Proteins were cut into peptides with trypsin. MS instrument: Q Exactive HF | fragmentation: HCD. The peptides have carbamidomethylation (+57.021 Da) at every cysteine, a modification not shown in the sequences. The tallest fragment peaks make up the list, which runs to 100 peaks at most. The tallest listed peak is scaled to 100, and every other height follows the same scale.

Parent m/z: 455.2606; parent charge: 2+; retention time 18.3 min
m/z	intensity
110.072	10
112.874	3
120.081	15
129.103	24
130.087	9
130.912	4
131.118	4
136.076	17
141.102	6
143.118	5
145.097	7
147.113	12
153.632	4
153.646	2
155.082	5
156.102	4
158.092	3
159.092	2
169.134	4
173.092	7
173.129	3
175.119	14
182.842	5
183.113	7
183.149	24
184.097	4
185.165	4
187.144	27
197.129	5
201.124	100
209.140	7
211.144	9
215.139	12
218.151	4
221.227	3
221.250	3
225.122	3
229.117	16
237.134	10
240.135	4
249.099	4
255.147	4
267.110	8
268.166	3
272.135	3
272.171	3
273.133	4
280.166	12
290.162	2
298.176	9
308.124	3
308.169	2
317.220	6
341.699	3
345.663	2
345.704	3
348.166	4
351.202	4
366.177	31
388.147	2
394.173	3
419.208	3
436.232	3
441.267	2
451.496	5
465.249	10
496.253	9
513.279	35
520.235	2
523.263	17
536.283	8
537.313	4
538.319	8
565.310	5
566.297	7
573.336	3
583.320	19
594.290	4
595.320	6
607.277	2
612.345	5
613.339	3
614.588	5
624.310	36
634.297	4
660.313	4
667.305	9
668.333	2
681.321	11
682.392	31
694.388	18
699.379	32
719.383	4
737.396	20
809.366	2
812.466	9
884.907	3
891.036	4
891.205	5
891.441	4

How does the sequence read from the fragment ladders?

In neutral form, the 2+ precursor at m/z 455.2606 has a mass of 908.507 Da.

y-ion series, C-terminus onward, starting at 19.018 (water plus a proton):
y1 175.119: +156.101 = R
y2 272.171: +97.052 = P
y ion 513.279: +241.108 = a gap of unknown composition
y ion 612.345: +99.066 = V
y ion 699.379: +87.034 = S
y ion 812.466: +113.087 = L/I
Step from the final y ion to the whole peptide (MH+): 97.05 = P

b series, N-terminal end first, starting from the mass of a proton (1.007):
b2 211.144: +210.137 = a gap, perhaps L/I + P
b3 298.176: +87.032 = S

From these steps alone: PLSV[241.108]PR. L = Leu or Ile.

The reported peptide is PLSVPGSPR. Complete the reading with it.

PGS accounts for the 241.108 gap (calc. 241.106).
The whole peptide comes to 908.508 Da, against 908.507 measured.

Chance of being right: 0.99
Assigned peaks: 158.092 y(1)-17 | 175.119 y(1) | 183.149 a(2) | 211.144 b(2) | 255.147 y(2)-17 | 272.171 y(2) | 280.166 b(3)-18 | 298.176 b(3) | 496.253 y(5)-17 | 513.279 y(5) | 595.320 y(6)-17 | 612.345 y(6) | 699.379 y(7) | 812.466 y(8)